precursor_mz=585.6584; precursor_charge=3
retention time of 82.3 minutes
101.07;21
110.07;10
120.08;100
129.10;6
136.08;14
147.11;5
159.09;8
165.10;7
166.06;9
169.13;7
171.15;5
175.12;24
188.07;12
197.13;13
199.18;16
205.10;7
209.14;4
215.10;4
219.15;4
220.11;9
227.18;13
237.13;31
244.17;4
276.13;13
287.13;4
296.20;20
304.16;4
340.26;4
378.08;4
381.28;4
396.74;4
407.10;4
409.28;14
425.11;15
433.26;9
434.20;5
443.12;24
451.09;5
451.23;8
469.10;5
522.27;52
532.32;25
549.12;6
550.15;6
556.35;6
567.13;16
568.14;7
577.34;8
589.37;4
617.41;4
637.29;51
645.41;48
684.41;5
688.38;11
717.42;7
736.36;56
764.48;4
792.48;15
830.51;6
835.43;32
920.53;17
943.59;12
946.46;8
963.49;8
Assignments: 175.12 -> y1; 304.16 -> y2; 451.23 -> y3; 522.27 -> y4; 637.29 -> y5; 736.36 -> y6; 835.43 -> y7; 963.49 -> y8; 237.13 -> b2; 433.26 -> b4; 532.32 -> b5; 645.41 -> b6; 792.48 -> b7; 396.74 -> b7^2; 920.53 -> b8; 287.13 -> y2-17; 434.20 -> y3-17; 946.46 -> y8-17; 209.14 -> a2; 617.41 -> a6; 764.48 -> a7; 169.13 -> int. PV-28; 197.13 -> int. PV; 215.10 -> int. VD; 276.13 -> int. FQ; 296.20 -> int. PVV; 409.28 -> int. PVVL; 556.35 -> int. PVVLF; 684.41 -> int. PVVLFQ; 101.07 -> immonium Q; 110.07 -> immonium H; 120.08 -> immonium F
Peptide: VHPVVLFQVVDAFER - secure, 99%
Formula: C83H127N21O21; Calculated monoisotopic mass: 1753.9515 Da; Precursor mass error: +1.0 ppm; Share of listed intensity explained: 70%; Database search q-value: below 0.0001; Protein match: Eukaryotic translation initiation factor 3 subunit F-1 (eIF3f1, Q9VN50); Location: 10-24; Species: Drosophila melanogaster

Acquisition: Organism(s): Drosophila melanogaster. Digestion enzyme: trypsin. Acquisition details: instrument Q Exactive, fragmentation HCD.